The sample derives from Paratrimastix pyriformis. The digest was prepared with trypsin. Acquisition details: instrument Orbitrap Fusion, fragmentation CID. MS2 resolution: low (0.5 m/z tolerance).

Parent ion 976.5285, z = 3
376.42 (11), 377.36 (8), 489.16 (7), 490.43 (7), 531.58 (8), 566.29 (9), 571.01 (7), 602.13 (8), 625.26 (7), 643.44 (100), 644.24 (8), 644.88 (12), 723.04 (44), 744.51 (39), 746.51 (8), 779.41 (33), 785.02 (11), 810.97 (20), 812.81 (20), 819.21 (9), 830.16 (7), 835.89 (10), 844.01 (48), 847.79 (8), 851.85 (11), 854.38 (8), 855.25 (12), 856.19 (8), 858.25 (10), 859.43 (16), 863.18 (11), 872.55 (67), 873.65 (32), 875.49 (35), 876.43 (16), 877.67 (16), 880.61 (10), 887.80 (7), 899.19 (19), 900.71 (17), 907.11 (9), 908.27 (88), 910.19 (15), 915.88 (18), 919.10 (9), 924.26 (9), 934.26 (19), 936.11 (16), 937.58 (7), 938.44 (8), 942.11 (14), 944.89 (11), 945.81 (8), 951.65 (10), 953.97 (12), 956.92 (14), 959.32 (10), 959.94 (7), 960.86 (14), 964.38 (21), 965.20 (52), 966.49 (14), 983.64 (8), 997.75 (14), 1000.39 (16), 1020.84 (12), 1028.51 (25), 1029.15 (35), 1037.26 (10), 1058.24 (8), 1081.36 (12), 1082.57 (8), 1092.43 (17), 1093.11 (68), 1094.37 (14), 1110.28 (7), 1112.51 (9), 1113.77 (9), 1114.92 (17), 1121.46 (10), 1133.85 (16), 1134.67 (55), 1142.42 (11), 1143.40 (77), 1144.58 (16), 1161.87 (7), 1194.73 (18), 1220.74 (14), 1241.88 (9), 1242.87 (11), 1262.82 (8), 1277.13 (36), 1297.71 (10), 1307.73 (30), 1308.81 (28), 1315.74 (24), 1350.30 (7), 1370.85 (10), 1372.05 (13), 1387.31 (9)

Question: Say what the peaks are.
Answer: {"376.42": "y1+", "643.44": "y4+", "723.04": "b11++", "744.51": "y5+", "779.41": "b12++", "810.97": "y13++", "844.01": "b13++", "872.55": "y6+", "873.65": "y6+ iso1", "908.27": "b15++", "924.26": "y15++", "983.64": "y7-NH3+", "997.75": "y16++", "1028.51": "b17++", "1113.77": "y8+", "1143.40": "b19++", "1241.88": "y10+", "1277.13": "b22++", "1307.73": "b10+", "1308.81": "b10+ iso1", "1370.85": "y11+"}

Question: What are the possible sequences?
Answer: [TMT6plex]-TAEAC[Carbamidomethyl]GDFLLHLEGALQQTPGIK[TMT6plex], probability 99%

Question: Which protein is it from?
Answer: E3 ubiquitin-protein ligase (PAPYR_5673, A0ABQ8UGX6), residues 1390 to 1412.